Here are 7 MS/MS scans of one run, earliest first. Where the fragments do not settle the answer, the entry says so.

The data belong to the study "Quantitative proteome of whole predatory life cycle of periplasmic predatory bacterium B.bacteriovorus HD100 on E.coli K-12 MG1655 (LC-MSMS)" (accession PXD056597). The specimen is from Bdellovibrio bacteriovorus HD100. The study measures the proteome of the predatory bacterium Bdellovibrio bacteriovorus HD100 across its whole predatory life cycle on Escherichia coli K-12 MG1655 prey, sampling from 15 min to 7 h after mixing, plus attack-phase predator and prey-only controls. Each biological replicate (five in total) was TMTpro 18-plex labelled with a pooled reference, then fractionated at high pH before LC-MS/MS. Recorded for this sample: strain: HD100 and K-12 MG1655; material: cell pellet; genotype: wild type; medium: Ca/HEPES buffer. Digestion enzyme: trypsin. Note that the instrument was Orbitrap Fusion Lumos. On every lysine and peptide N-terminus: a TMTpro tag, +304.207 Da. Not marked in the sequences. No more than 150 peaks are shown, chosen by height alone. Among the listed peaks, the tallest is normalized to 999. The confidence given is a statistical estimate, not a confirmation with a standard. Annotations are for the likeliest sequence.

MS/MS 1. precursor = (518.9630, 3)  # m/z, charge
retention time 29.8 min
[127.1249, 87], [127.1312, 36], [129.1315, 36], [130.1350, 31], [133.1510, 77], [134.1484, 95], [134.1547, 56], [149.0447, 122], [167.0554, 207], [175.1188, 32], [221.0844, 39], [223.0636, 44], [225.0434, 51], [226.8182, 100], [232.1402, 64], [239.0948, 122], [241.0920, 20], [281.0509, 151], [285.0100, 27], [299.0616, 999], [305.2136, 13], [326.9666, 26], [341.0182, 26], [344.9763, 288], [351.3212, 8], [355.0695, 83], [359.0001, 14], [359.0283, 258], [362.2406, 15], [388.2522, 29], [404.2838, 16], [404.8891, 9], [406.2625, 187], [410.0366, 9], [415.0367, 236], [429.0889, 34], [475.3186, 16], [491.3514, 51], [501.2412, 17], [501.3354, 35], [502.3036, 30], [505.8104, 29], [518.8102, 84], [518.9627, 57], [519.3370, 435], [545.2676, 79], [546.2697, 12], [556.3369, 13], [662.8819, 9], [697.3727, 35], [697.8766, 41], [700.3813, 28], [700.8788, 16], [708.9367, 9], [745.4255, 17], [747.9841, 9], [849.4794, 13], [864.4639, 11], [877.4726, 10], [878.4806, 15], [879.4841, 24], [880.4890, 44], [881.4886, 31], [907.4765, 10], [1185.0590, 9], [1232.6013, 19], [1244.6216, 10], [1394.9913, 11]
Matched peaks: -
Putative peptide: not identified

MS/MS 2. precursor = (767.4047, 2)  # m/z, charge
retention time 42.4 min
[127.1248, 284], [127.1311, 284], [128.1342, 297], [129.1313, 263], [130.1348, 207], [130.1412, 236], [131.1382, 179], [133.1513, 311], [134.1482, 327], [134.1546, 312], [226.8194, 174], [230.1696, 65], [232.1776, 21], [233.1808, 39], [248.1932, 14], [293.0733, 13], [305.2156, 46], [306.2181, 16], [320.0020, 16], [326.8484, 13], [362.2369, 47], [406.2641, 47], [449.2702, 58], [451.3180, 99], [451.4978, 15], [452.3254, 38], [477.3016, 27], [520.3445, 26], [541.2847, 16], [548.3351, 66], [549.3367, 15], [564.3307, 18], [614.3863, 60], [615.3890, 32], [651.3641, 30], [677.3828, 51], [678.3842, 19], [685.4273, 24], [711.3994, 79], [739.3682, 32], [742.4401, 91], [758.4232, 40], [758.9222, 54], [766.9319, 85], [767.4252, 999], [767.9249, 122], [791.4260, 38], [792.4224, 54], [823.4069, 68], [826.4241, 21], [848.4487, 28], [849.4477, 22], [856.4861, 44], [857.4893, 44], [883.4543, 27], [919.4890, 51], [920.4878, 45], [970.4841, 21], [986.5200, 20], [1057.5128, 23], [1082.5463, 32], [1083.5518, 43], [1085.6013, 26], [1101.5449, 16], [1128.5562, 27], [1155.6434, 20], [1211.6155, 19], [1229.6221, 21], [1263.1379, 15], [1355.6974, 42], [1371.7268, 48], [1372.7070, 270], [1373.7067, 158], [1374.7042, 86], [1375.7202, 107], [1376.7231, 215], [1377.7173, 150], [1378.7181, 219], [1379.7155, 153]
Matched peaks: -
Putative peptide: unassigned
Several fragments fit a peptide of similar m/z: GSVENGAYK (2+), giving b2 449.2702, y1 451.3180, b3 548.3351, y2 614.3863, b4 677.3828, y4 742.4401, b5 791.4260, b6 848.4487, y5 856.4861, b8 1082.5463

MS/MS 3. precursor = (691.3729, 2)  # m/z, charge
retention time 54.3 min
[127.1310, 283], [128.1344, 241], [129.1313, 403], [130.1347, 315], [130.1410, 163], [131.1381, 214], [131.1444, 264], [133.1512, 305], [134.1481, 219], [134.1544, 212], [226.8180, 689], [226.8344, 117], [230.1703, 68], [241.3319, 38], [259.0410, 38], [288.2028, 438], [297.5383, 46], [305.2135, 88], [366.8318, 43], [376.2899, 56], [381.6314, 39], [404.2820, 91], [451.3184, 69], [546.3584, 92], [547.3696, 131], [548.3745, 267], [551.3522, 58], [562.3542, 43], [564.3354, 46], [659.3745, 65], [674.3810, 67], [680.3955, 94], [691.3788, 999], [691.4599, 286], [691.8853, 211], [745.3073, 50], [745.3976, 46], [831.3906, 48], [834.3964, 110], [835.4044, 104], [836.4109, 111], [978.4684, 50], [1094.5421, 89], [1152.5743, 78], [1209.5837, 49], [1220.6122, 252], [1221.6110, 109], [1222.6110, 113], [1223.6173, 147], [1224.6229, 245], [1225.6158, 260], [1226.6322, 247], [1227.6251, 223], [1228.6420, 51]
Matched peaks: -
Putative peptide: unidentified

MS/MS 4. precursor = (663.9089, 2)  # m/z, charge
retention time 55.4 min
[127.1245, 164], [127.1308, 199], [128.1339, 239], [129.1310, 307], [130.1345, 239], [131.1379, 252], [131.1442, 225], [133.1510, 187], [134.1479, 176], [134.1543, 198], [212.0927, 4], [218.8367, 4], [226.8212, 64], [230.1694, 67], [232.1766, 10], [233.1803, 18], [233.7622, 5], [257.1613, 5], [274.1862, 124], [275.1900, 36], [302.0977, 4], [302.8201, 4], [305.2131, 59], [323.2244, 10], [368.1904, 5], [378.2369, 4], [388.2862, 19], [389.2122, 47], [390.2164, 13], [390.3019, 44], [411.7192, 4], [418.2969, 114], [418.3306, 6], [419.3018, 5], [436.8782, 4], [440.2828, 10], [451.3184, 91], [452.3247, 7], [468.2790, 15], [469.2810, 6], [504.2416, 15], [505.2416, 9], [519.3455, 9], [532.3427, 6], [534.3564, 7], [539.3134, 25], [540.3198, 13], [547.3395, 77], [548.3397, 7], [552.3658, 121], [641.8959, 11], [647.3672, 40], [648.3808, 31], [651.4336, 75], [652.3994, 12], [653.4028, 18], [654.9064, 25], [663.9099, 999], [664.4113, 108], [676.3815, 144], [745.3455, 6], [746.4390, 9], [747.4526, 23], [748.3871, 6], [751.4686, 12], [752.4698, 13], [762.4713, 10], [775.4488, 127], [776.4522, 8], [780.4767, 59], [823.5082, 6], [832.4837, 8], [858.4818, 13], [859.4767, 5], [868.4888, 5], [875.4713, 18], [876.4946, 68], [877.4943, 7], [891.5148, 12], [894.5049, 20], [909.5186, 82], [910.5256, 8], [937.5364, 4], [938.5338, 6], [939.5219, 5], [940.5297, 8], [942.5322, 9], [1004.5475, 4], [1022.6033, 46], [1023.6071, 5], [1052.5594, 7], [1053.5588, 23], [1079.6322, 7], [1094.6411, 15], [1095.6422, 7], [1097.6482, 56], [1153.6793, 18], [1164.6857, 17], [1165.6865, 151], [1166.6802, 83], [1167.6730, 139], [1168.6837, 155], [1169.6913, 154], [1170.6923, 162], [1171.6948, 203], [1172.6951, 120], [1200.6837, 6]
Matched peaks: -
Putative peptide: no reliable match

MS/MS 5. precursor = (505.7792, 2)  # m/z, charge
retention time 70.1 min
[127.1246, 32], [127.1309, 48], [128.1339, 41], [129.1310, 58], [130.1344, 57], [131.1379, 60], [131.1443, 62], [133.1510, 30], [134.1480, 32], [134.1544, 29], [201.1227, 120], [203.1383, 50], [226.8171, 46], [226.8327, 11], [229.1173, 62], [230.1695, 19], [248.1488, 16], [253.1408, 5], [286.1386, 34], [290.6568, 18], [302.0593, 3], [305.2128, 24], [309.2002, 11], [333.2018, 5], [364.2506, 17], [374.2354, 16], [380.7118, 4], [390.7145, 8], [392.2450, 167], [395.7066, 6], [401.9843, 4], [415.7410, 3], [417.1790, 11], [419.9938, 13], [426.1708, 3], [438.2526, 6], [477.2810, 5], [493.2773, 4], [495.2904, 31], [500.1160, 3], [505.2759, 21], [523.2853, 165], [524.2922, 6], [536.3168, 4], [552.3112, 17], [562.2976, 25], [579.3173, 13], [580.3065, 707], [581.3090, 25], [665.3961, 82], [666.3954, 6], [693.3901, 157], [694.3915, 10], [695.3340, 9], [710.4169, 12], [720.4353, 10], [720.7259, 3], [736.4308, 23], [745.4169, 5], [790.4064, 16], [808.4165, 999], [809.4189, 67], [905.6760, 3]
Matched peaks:
y2	203.1383
b1	392.2450
b2	523.2853
b3	580.3065
b4	693.3901
b5	808.4165
b3-H2O	562.2976
b5-H2O	790.4064
a1	364.2506
a2	495.2904
a3	552.3112
a4	665.3961
int(ID-CO)	201.1227
int(ID)	229.1173
int(GID)	286.1386
int(MGID)	417.1790
tag ion	305.2128
reporter	127.1246
reporter	127.1309
reporter	128.1339
reporter	129.1310
reporter	130.1344
reporter	131.1379
reporter	131.1443
reporter	133.1510
reporter	134.1480
reporter	134.1544
b2 13C	524.2922
b3 13C	581.3090
a4 13C	666.3954
b4 13C	694.3915
b5 13C	809.4189
Putative peptide: SMGIDIA
Certainty: 75%
Lower-ranked matches: another sequence or form [25%]

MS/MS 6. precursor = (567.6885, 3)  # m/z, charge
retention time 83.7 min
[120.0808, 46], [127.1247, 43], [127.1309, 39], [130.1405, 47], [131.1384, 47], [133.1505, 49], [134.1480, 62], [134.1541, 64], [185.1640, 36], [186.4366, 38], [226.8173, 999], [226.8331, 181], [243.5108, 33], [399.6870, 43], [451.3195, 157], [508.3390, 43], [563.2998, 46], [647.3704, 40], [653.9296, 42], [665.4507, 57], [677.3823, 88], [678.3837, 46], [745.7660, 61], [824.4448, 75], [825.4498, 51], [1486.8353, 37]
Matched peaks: -
Putative peptide: none found

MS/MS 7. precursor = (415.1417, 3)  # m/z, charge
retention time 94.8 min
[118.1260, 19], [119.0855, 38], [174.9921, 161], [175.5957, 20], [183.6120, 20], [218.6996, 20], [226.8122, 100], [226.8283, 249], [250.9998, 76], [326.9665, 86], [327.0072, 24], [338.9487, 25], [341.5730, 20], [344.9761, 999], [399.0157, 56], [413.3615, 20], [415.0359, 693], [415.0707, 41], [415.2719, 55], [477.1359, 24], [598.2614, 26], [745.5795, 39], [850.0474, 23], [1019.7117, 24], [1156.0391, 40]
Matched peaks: -
Putative peptide: not identified